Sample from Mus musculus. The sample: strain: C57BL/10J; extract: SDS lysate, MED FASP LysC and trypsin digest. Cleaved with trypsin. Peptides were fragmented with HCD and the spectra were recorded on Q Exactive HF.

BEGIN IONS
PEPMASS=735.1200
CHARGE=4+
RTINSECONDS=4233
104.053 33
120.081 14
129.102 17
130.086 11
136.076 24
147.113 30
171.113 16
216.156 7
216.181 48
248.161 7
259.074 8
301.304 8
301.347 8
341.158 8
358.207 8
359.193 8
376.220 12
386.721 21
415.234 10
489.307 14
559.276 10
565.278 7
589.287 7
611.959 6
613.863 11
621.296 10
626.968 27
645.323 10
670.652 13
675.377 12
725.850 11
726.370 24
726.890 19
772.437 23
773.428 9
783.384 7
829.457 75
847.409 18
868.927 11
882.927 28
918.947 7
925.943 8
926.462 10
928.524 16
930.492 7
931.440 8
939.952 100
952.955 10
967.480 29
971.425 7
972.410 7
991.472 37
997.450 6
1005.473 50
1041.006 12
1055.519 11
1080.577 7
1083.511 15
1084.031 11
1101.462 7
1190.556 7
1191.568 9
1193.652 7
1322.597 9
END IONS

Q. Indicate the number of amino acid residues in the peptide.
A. 25 residues in total.

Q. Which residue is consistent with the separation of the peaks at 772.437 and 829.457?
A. A difference of 57.020 is observed; it matches glycine (G), residue mass 57.021.

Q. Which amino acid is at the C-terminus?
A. Lysine, written K.

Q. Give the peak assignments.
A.
104.053,imm M
120.081,imm F
129.102,y1-H2O
130.086,y1-NH3
147.113,y1
248.161,y2
341.158,int GPW
358.207,y3-H2O
359.193,y3-NH3
376.220,y3
386.721,y6++
415.234,y7++
489.307,y4
565.278,b14+++
626.968,b16+++
670.652,b17+++
675.377,y5
772.437,y6
783.384,b13++
829.457,y7
847.409,b14++
882.927,b15++
928.524,y8
931.440,b16-NH3++
939.952,b16++
1005.473,b17++
1083.511,b19++

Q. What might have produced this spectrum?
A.
- (pyro)-QQSNEHLRRQFASQANMVGPWIQTK	very high

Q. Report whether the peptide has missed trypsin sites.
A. The sequence shows 2: after R8 and R9.

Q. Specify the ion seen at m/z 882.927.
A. m/z 882.927 = b15++; the first 15 residues (QQSNEHLRRQFASQA), charge 2+.

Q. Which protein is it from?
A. Alpha-actinin-4 (Actn4, P57780), residues 645 to 669.

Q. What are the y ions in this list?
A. y1, y2, y3, y4, y5, y6, y7 and y8.